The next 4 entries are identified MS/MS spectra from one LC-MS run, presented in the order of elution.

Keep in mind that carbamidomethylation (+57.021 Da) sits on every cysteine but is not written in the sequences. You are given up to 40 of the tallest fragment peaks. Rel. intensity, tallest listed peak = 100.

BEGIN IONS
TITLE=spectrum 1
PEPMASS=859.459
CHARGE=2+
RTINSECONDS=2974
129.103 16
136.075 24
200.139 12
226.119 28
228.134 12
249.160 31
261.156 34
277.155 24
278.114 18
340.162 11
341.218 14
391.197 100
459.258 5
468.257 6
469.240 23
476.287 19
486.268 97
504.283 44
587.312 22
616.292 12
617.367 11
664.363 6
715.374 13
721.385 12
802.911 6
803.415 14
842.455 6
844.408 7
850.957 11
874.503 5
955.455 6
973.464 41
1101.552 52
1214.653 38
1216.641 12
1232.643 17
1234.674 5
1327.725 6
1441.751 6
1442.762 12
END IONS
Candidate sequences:
1) IYNLLKEEQTPQNK (prob. 99%)
Elemental formula: C76H124N20O25; Monoisotopic mass: 1716.9046 Da; Protein: L-lactate dehydrogenase A chain (LDHA, P00338); Neutral mass: 1716.903 Da; Order not fixed by the main ion series: P11-Q12, N13-K14
Peaks accounted for: y2 at 261.156, y4 at 486.268, y5 at 587.312, y6 at 715.374, y7 at 844.408, y8 at 973.464, y9 at 1101.552, y10 at 1214.653, y11 at 1327.725, y11²⁺ at 664.363, y12 at 1441.751, y12²⁺ at 721.385, y13²⁺ at 802.911, b2 at 277.155, b3 at 391.197, b4 at 504.283, b5 at 617.367, b7 at 874.503, b10 at 1232.643, y1-H2O at 129.103, y4-H2O at 468.257, y4-NH3 at 469.240, y8-H2O at 955.455, a2 at 249.160, a4 at 476.287, precursor-NH3²⁺ at 850.957, internal-NL-CO at 200.139, internal-PQ at 226.119, internal-NL at 228.134, internal-YN at 278.114, internal-PQN at 340.162, internal-NLL at 341.218, immonium Y at 136.075

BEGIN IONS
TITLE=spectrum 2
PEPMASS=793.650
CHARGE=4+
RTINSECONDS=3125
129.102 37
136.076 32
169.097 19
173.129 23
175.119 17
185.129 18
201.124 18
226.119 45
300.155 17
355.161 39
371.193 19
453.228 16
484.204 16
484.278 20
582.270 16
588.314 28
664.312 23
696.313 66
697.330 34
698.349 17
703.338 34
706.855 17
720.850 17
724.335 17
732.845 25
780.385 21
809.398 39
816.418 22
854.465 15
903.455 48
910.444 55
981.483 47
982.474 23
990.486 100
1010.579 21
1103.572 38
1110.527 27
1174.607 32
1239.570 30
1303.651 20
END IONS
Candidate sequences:
1) PAPTATSAPVKPGPALSYPQEEATLNEMFR with an M+1 precursor (prob. 90%)
Elemental formula: C141H220N36O45S; Monoisotopic mass: 3169.5754 Da; Protein: Dickkopf-related protein 3 (DKK3, Q9UBP4); Neutral mass: 3170.571 Da (M+1 peak); Order not fixed by the main ion series: P1-A2, P3-Y18, P19-Q20, M28-F29
Peaks accounted for: y1 at 175.119, y3 at 453.228, y4 at 582.270, y5 at 696.313, y6 at 809.398, y7 at 910.444, y8 at 981.483, y9 at 1110.527, y10 at 1239.570, y12²⁺ at 732.845, b2 at 169.097, y12-NH3²⁺ at 724.335, internal-GPA at 226.119, internal-PQE at 355.161, internal-PTAT at 371.193, internal-PQEE at 484.204, immonium Y at 136.076

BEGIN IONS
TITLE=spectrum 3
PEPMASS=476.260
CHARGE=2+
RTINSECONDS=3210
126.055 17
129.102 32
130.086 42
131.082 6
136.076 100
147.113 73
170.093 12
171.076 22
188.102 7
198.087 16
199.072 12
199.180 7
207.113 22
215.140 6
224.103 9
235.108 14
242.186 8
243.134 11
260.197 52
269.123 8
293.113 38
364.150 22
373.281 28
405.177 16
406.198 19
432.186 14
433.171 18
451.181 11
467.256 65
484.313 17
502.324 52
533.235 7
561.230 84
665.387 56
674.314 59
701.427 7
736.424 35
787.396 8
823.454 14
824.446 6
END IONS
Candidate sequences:
1) QSAYEIIK (prob. 99%)
Elemental formula: C43H70N10O14; Monoisotopic mass: 950.5073 Da; Protein: L-lactate dehydrogenase C chain (LDHC, P07864); Neutral mass: 950.505 Da; Order not fixed by the main ion series: none
Peaks accounted for: y1 at 147.113, y2 at 260.197, y3 at 373.281, y4 at 502.324, y5 at 665.387, y6 at 736.424, y7 at 823.454, y1-H2O at 129.102, y1-NH3 at 130.086, y2-H2O at 242.186, y4-H2O at 484.313, b2-H2O at 198.087, b2-NH3 at 199.072, b3-H2O at 269.123, b4-H2O at 432.186, b4-NH3 at 433.171, b5-H2O at 561.230, b6-H2O at 674.314, b7-H2O at 787.396, a2 at 188.102, precursor-H2O²⁺ at 467.256, internal-AY-CO at 207.113, internal-EI-CO at 215.140, internal-AY at 235.108, internal-EI at 243.134, internal-YE at 293.113, internal-AYE at 364.150, internal-YEI at 406.198, internal-SAYE at 451.181, immonium Y at 136.076

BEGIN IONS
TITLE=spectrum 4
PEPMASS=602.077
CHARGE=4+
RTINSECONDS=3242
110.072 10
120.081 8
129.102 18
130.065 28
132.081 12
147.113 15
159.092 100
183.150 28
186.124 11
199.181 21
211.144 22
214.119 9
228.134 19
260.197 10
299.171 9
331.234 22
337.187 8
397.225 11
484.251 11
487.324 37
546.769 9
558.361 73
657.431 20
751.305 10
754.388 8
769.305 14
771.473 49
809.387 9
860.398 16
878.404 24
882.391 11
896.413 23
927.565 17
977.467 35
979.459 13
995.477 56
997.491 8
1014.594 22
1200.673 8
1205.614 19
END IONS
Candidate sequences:
1) IIGEHGDSSVPLWSGVNVAGVALK (prob. 99%)
Elemental formula: C108H173N29O33; Monoisotopic mass: 2404.2751 Da; Protein: L-lactate dehydrogenase C chain (LDHC, P07864); Neutral mass: 2404.279 Da; Order not fixed by the main ion series: I1-S8, G15-V16, G20-V21
Peaks accounted for: y1 at 147.113, y2 at 260.197, y3 at 331.234, y5 at 487.324, y6 at 558.361, y7 at 657.431, y8 at 771.473, y10 at 927.565, y11 at 1014.594, y12 at 1200.673, b8 at 809.387, b9 at 896.413, b10 at 995.477, b11²⁺ at 546.769, b12 at 1205.614, y1-H2O at 129.102, b9-H2O at 878.404, b10-H2O at 977.467, a2 at 199.181, internal-PL-CO at 183.150, internal-VN-CO at 186.124, internal-PL at 211.144, internal-VN at 214.119, internal-VAG at 228.134, internal-AGVA at 299.171, internal-PLW at 397.225, immonium H at 110.072, immonium W at 159.092

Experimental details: The sample comes from Homo sapiens. Acquired with HCD fragmentation.